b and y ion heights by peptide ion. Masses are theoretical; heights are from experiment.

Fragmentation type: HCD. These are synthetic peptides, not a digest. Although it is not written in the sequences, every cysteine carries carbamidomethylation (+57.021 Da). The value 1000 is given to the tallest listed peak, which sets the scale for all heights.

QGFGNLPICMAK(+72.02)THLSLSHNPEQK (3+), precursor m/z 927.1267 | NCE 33
peak_mz:147.113 | int:96 | ion:y1; peak_mz:275.171 | int:155 | ion:y2; peak_mz:501.267 | int:1000 | ion:y4; peak_mz:615.310 | int:279 | ion:y5; peak_mz:645.333 | int:111 | ion:y11^2; peak_mz:752.369 | int:159 | ion:y6
peak_mz:795.915 | int:70 | ion:y13^2; peak_mz:827.441 | int:51 | ion:b8; peak_mz:831.434 | int:67 | ion:y14^2; peak_mz:839.401 | int:133 | ion:y7; peak_mz:1039.517 | int:443 | ion:y9; peak_mz:1152.601 | int:214 | ion:y10
peak_mz:1289.660 | int:245 | ion:y11; peak_mz:1390.707 | int:283 | ion:y12; peak_mz:1590.823 | int:118 | ion:y13

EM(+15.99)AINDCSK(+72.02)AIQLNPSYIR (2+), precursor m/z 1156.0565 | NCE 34
peak_mz:175.119 | int:392 | ion:y1; peak_mz:277.085 | int:264 | ion:b2; peak_mz:288.203 | int:130 | ion:y2; peak_mz:348.122 | int:366 | ion:b3; peak_mz:451.266 | int:74 | ion:y3; peak_mz:461.206 | int:59 | ion:b4
peak_mz:635.351 | int:1000 | ion:y5; peak_mz:749.394 | int:566 | ion:y6; peak_mz:862.478 | int:354 | ion:y7; peak_mz:990.537 | int:789 | ion:y8; peak_mz:1103.621 | int:482 | ion:y9; peak_mz:1174.658 | int:549 | ion:y10
peak_mz:1374.774 | int:158 | ion:y11; peak_mz:1461.806 | int:297 | ion:y12

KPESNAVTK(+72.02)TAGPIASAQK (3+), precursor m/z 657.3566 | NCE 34
peak_mz:147.113 | int:115 | ion:y1; peak_mz:226.155 | int:68 | ion:b2; peak_mz:275.171 | int:81 | ion:y2; peak_mz:346.208 | int:130 | ion:y3; peak_mz:355.198 | int:103 | ion:b3; peak_mz:357.711 | int:226 | ion:y7^2
peak_mz:386.222 | int:32 | ion:y8^2; peak_mz:414.217 | int:32 | ion:b8^2; peak_mz:433.241 | int:303 | ion:y4; peak_mz:442.230 | int:26 | ion:b4; peak_mz:504.278 | int:477 | ion:y5; peak_mz:556.273 | int:83 | ion:b5
peak_mz:564.798 | int:78 | ion:b10^2; peak_mz:617.362 | int:114 | ion:y6; peak_mz:627.310 | int:385 | ion:b6; peak_mz:628.828 | int:22 | ion:b12^2; peak_mz:677.354 | int:15 | ion:b13^2; peak_mz:714.414 | int:576 | ion:y7
peak_mz:726.378 | int:615 | ion:b7; peak_mz:771.436 | int:1000 | ion:y8; peak_mz:827.426 | int:372 | ion:b8; peak_mz:842.473 | int:543 | ion:y9; peak_mz:912.479 | int:16 | ion:b18^2; peak_mz:943.521 | int:471 | ion:y10
peak_mz:1027.542 | int:137 | ion:b9; peak_mz:1128.589 | int:56 | ion:b10; peak_mz:1143.637 | int:78 | ion:y11; peak_mz:1199.627 | int:40 | ion:b11; peak_mz:1244.684 | int:83 | ion:y12; peak_mz:1256.648 | int:74 | ion:b12

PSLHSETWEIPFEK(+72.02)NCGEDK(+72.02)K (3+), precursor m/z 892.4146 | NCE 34
peak_mz:147.113 | int:612 | ion:y1; peak_mz:185.092 | int:351 | ion:b2; peak_mz:298.176 | int:94 | ion:b3; peak_mz:347.229 | int:602 | ion:y2; peak_mz:435.235 | int:238 | ion:b4; peak_mz:462.256 | int:107 | ion:y3
peak_mz:469.722 | int:123 | ion:b8^2; peak_mz:522.267 | int:72 | ion:b5; peak_mz:534.243 | int:275 | ion:b9^2; peak_mz:648.320 | int:257 | ion:y5; peak_mz:651.310 | int:161 | ion:b6; peak_mz:752.357 | int:323 | ion:b7
peak_mz:804.882 | int:228 | ion:y12^2; peak_mz:938.437 | int:334 | ion:b8; peak_mz:1067.479 | int:1000 | ion:b9; peak_mz:1180.563 | int:412 | ion:b10; peak_mz:1608.757 | int:255 | ion:y12

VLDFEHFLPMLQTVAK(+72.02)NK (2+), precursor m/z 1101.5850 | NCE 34
peak_mz:147.113 | int:69 | ion:y1; peak_mz:213.160 | int:99 | ion:b2; peak_mz:261.156 | int:455 | ion:y2; peak_mz:328.187 | int:283 | ion:b3; peak_mz:461.272 | int:452 | ion:y3; peak_mz:475.255 | int:53 | ion:b4
peak_mz:532.309 | int:583 | ion:y4; peak_mz:549.785 | int:24 | ion:b9^2; peak_mz:601.334 | int:14 | ion:y10^2; peak_mz:604.298 | int:121 | ion:b5; peak_mz:615.305 | int:31 | ion:b10^2; peak_mz:631.377 | int:165 | ion:y5
peak_mz:671.847 | int:31 | ion:b11^2; peak_mz:731.410 | int:7 | ion:y12^2; peak_mz:732.425 | int:231 | ion:y6; peak_mz:735.876 | int:18 | ion:b12^2; peak_mz:741.357 | int:668 | ion:b6; peak_mz:786.400 | int:44 | ion:b13^2
peak_mz:799.940 | int:56 | ion:y13^2; peak_mz:864.461 | int:6 | ion:y14^2; peak_mz:888.425 | int:1000 | ion:b7; peak_mz:937.995 | int:19 | ion:y15^2; peak_mz:995.509 | int:16 | ion:y16^2; peak_mz:1001.509 | int:954 | ion:b8
peak_mz:1098.562 | int:30 | ion:b9; peak_mz:1104.608 | int:41 | ion:y9; peak_mz:1201.661 | int:990 | ion:y10; peak_mz:1229.602 | int:203 | ion:b10; peak_mz:1314.745 | int:300 | ion:y11; peak_mz:1342.686 | int:150 | ion:b11
peak_mz:1461.813 | int:177 | ion:y12; peak_mz:1470.745 | int:68 | ion:b12; peak_mz:1571.793 | int:41 | ion:b13; peak_mz:1598.872 | int:95 | ion:y13; peak_mz:1670.861 | int:37 | ion:b14; peak_mz:1727.915 | int:19 | ion:y14
peak_mz:1741.898 | int:76 | ion:b15; peak_mz:1942.014 | int:14 | ion:b16

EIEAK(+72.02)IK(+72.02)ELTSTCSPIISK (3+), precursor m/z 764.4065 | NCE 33
peak_mz:147.113 | int:670 | ion:y1; peak_mz:234.145 | int:876 | ion:y2; peak_mz:243.134 | int:323 | ion:b2; peak_mz:347.229 | int:764 | ion:y3; peak_mz:372.177 | int:159 | ion:b3; peak_mz:443.214 | int:292 | ion:b4
peak_mz:557.366 | int:1000 | ion:y5; peak_mz:643.330 | int:786 | ion:b5; peak_mz:644.398 | int:871 | ion:y6; peak_mz:744.396 | int:239 | ion:b12^2; peak_mz:756.414 | int:439 | ion:b6; peak_mz:956.530 | int:437 | ion:b7
peak_mz:1085.573 | int:580 | ion:b8

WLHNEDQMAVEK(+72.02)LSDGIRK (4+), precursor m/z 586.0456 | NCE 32
peak_mz:147.113 | int:296 | ion:y1; peak_mz:237.163 | int:37 | ion:y4^2; peak_mz:294.677 | int:14 | ion:y5^2; peak_mz:303.214 | int:195 | ion:y2; peak_mz:338.193 | int:106 | ion:y6^2; peak_mz:340.661 | int:48 | ion:b5^2
peak_mz:394.735 | int:94 | ion:y7^2; peak_mz:398.175 | int:171 | ion:b6^2; peak_mz:406.235 | int:128 | ion:y10^3; peak_mz:416.298 | int:35 | ion:y3; peak_mz:437.230 | int:176 | ion:b3; peak_mz:462.204 | int:269 | ion:b7^2
peak_mz:473.319 | int:417 | ion:y4; peak_mz:473.594 | int:11 | ion:y12^3; peak_mz:494.793 | int:150 | ion:y8^2; peak_mz:527.724 | int:25 | ion:b8^2; peak_mz:551.273 | int:119 | ion:b4; peak_mz:559.314 | int:465 | ion:y9^2
peak_mz:563.243 | int:5 | ion:b9^2; peak_mz:585.279 | int:26 | ion:b14^3; peak_mz:588.346 | int:113 | ion:y5; peak_mz:608.848 | int:708 | ion:y10^2; peak_mz:612.777 | int:46 | ion:b10^2; peak_mz:644.367 | int:1000 | ion:y11^2
peak_mz:675.378 | int:567 | ion:y6; peak_mz:680.315 | int:88 | ion:b5; peak_mz:680.323 | int:88 | ion:b17^3; peak_mz:709.887 | int:181 | ion:y12^2; peak_mz:719.032 | int:47 | ion:y18^3; peak_mz:732.357 | int:9 | ion:b18^3
peak_mz:777.356 | int:8 | ion:b12^2; peak_mz:788.462 | int:468 | ion:y7; peak_mz:795.342 | int:222 | ion:b6; peak_mz:923.401 | int:448 | ion:b7; peak_mz:952.973 | int:50 | ion:y16^2; peak_mz:988.579 | int:96 | ion:y8
peak_mz:1054.441 | int:66 | ion:b8; peak_mz:1117.621 | int:108 | ion:y9; peak_mz:1125.478 | int:26 | ion:b9; peak_mz:1216.690 | int:27 | ion:y10; peak_mz:1287.727 | int:16 | ion:y11

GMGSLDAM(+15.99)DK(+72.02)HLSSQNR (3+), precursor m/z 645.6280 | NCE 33
peak_mz:175.119 | int:255 | ion:y1; peak_mz:189.069 | int:592 | ion:b2; peak_mz:246.091 | int:181 | ion:b3; peak_mz:289.162 | int:100 | ion:y2; peak_mz:333.123 | int:103 | ion:b4; peak_mz:417.220 | int:98 | ion:y3
peak_mz:421.217 | int:127 | ion:y7^2; peak_mz:504.252 | int:295 | ion:y4; peak_mz:521.275 | int:318 | ion:y8^2; peak_mz:578.789 | int:195 | ion:y9^2; peak_mz:591.284 | int:998 | ion:y5; peak_mz:652.307 | int:270 | ion:y10^2
peak_mz:687.825 | int:592 | ion:y11^2; peak_mz:704.369 | int:722 | ion:y6; peak_mz:745.339 | int:1000 | ion:y12^2; peak_mz:801.881 | int:367 | ion:y13^2; peak_mz:841.427 | int:726 | ion:y7; peak_mz:845.397 | int:177 | ion:y14^2
peak_mz:873.907 | int:753 | ion:y15^2; peak_mz:1041.544 | int:309 | ion:y8; peak_mz:1156.571 | int:343 | ion:y9; peak_mz:1303.606 | int:47 | ion:y10; peak_mz:1374.643 | int:33 | ion:y11

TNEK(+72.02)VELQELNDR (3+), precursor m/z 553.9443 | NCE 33
peak_mz:175.119 | int:812 | ion:y1; peak_mz:216.098 | int:150 | ion:b2; peak_mz:259.140 | int:85 | ion:y4^2; peak_mz:387.187 | int:101 | ion:b6^2; peak_mz:404.189 | int:429 | ion:y3; peak_mz:517.273 | int:695 | ion:y4
peak_mz:545.257 | int:482 | ion:b4; peak_mz:644.325 | int:232 | ion:b5; peak_mz:646.315 | int:1000 | ion:y5; peak_mz:773.368 | int:449 | ion:b6; peak_mz:774.374 | int:677 | ion:y6; peak_mz:887.458 | int:189 | ion:y7
peak_mz:1016.501 | int:83 | ion:y8

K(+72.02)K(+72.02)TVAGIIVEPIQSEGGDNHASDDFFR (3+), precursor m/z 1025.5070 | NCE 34
peak_mz:175.119 | int:855 | ion:y1; peak_mz:201.123 | int:444 | ion:b2^2; peak_mz:401.239 | int:1000 | ion:b2; peak_mz:469.256 | int:280 | ion:y3; peak_mz:502.287 | int:785 | ion:b3; peak_mz:584.283 | int:400 | ion:y4
peak_mz:786.342 | int:229 | ion:y6; peak_mz:841.346 | int:156 | ion:y15^2; peak_mz:857.379 | int:395 | ion:y7; peak_mz:946.414 | int:429 | ion:y17^2; peak_mz:994.438 | int:358 | ion:y8; peak_mz:1010.935 | int:165 | ion:y18^2
peak_mz:1108.481 | int:335 | ion:y9; peak_mz:1337.551 | int:456 | ion:y12; peak_mz:1553.625 | int:526 | ion:y14; peak_mz:1681.684 | int:146 | ion:y15; peak_mz:1891.821 | int:298 | ion:y17

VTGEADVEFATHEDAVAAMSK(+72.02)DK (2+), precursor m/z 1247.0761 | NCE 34
peak_mz:201.123 | int:187 | ion:b2; peak_mz:258.145 | int:150 | ion:b3; peak_mz:262.140 | int:439 | ion:y2; peak_mz:458.225 | int:167 | ion:b5; peak_mz:462.256 | int:515 | ion:y3; peak_mz:549.288 | int:1000 | ion:y4
peak_mz:573.251 | int:544 | ion:b6; peak_mz:680.328 | int:510 | ion:y5; peak_mz:751.365 | int:500 | ion:y6; peak_mz:822.403 | int:582 | ion:y7; peak_mz:921.471 | int:220 | ion:y8; peak_mz:992.508 | int:265 | ion:y9
peak_mz:1107.535 | int:328 | ion:y10; peak_mz:1236.578 | int:266 | ion:y11; peak_mz:1373.637 | int:564 | ion:y12; peak_mz:1474.684 | int:382 | ion:y13

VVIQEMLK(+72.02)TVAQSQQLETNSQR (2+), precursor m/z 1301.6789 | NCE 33
peak_mz:175.119 | int:186 | ion:y1; peak_mz:199.144 | int:226 | ion:b2; peak_mz:303.178 | int:99 | ion:y2; peak_mz:390.210 | int:111 | ion:y3; peak_mz:504.252 | int:189 | ion:y4; peak_mz:569.329 | int:317 | ion:b5
peak_mz:605.300 | int:407 | ion:y5; peak_mz:700.370 | int:226 | ion:b6; peak_mz:734.343 | int:333 | ion:y6; peak_mz:813.454 | int:152 | ion:b7; peak_mz:847.427 | int:145 | ion:y7; peak_mz:975.485 | int:191 | ion:y8
peak_mz:1013.570 | int:102 | ion:b8; peak_mz:1103.544 | int:145 | ion:y9; peak_mz:1190.576 | int:691 | ion:y10; peak_mz:1318.635 | int:380 | ion:y11; peak_mz:1389.672 | int:1000 | ion:y12; peak_mz:1488.740 | int:372 | ion:y13
peak_mz:1589.788 | int:675 | ion:y14; peak_mz:1789.904 | int:200 | ion:y15; peak_mz:1902.988 | int:105 | ion:y16

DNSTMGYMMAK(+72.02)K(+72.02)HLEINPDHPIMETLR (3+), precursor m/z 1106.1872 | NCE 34
peak_mz:175.119 | int:1000 | ion:y1; peak_mz:230.077 | int:877 | ion:b2; peak_mz:288.203 | int:161 | ion:y2; peak_mz:317.109 | int:459 | ion:b3; peak_mz:389.251 | int:510 | ion:y3; peak_mz:418.157 | int:146 | ion:b4
peak_mz:518.293 | int:460 | ion:y4; peak_mz:1274.640 | int:187 | ion:y20^2